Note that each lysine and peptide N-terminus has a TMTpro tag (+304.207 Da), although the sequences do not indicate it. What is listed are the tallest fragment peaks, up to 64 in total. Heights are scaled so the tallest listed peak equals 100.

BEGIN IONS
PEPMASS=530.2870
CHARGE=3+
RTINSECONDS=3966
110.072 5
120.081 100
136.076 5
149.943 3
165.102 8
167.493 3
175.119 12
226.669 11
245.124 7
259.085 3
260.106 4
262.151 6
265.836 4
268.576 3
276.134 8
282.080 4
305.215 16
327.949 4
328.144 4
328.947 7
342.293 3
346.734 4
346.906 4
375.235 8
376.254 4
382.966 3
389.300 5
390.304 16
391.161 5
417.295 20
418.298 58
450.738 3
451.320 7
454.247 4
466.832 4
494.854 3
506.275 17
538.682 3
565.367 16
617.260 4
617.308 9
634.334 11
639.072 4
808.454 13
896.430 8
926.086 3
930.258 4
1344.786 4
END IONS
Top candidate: LFQDFQMLSR
Confidence: very strong, 99%
PTMs: only the fixed ones
Elemental formula: C66[13C]7H114N16[15N]2O19S
Monoisotopic mass: 1587.8404 Da
Precursor error: -0.8 ppm
Explained intensity: 68%
Bond coverage: 9 of 9
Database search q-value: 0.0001
Organism: Homo sapiens
Observed mass: 1587.839 Da
Stretches of unproven order: none
Fragment annotation: imm F (120.081); y1 (175.119); y2-NH3 (245.124); QM internal (260.106); y2 (262.151); FQ internal (276.134); whole tag (305.215); y3 (375.235); a1 (390.304); FQD internal (391.161); b1 (418.298); y4 (506.275); b2 (565.367); y5-NH3 (617.308); y5 (634.334); b4 (808.454); y7 (896.430)

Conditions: The analysed material came from Homo sapiens. Sample details: strain: LNCaP; material: nuclear lysate. Proteolysis: trypsin. Note that the data were acquired on Orbitrap Exploris 480 with HCD fragmentation.